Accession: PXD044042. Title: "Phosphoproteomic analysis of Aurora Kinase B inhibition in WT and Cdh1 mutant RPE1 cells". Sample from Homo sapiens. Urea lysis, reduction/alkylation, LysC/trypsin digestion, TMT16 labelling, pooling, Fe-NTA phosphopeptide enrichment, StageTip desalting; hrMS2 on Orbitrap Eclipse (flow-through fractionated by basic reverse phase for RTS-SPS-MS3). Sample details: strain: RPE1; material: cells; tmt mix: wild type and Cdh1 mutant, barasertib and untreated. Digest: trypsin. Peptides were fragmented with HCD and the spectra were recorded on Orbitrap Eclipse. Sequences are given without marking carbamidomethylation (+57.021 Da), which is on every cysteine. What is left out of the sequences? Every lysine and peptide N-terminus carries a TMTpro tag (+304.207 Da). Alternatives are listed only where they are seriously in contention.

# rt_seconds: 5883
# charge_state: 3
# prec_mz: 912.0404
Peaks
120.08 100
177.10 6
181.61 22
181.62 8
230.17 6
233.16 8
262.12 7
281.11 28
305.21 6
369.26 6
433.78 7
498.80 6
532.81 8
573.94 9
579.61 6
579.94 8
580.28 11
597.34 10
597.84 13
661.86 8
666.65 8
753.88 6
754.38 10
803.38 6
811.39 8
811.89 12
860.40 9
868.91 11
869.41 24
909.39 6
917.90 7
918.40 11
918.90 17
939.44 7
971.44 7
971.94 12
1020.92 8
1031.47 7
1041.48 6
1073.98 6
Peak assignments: 281.11 [y(2)], 369.26 [b(1)(2+)], 433.78 [b(2)(2+)], 909.39 [b(9)(2+)], 580.28 [y(5)-18], 532.81 [b(4)-98(2+)], 597.34 [b(5)-98(2+)], 661.86 [b(6)-98(2+)], 860.40 [b(9)-98(2+)], 917.90 [b(10)-98(2+)], 262.12 [int(GFG)], 120.08 [immonium F], 305.21 [cleaved tag], 597.84 [b(5)-98(2+) isotope], 918.40 [b(10)-98(2+) isotope], 918.90 [b(10)-98(2+) 2nd isotope]
Leading candidate: KEES[Phospho]EES[Phospho]DDDM[Oxidation]GFGLFD
Certainty: very strong, 99%
Could also be: -
Calculated mass: 2733.0939 Da | Precursor error: +2.0 ppm | Matched intensity: 54% | Backbone bonds with an ion: 4 of 16 | Residues the ladder does not order: E3-D9, D10-L15, F16-D17